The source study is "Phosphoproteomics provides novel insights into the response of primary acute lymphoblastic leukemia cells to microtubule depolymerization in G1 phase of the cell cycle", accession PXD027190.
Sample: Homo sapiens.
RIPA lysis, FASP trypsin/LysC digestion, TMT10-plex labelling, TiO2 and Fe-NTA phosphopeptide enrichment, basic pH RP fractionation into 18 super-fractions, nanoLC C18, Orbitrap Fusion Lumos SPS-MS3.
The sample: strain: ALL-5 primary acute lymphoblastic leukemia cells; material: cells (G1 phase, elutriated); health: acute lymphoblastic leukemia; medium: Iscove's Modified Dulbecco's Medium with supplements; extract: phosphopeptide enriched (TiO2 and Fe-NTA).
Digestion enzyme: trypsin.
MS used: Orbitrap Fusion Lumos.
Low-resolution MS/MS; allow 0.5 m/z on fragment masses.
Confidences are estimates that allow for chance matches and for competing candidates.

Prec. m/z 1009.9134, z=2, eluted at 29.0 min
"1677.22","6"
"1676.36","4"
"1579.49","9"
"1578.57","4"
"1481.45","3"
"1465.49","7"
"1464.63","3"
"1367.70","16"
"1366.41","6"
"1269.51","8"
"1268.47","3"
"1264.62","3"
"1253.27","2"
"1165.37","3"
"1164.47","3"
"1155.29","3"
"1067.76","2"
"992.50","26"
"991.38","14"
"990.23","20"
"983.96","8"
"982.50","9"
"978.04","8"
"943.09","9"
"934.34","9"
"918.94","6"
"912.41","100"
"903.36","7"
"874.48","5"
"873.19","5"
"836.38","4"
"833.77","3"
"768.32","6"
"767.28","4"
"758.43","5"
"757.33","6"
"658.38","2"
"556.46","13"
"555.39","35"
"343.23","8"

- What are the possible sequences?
  (+229.16)-IPDPDS(+79.97)DDVS(+79.97)EVDAR [confident]

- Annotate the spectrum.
  343.23,b1
555.39,b3
556.46,b3 M+1
658.38,y6-H3PO4
757.33,y7-H3PO4
767.28,b5
836.38,b6-H3PO4
934.34,b6
1164.47,b8
1165.37,b9-H3PO4
1269.51,y11-H3PO4
1366.41,y12-H3PO4
1367.70,y11
1464.63,y12
1481.45,y13-H3PO4
1578.57,y14-H3PO4
1579.49,y13
1676.36,y14

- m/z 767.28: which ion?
  Peak m/z 767.28 -> b5: the first 5 residues (IPDPD), charge 1+.

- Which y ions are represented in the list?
  y11, y12, y13 and y14.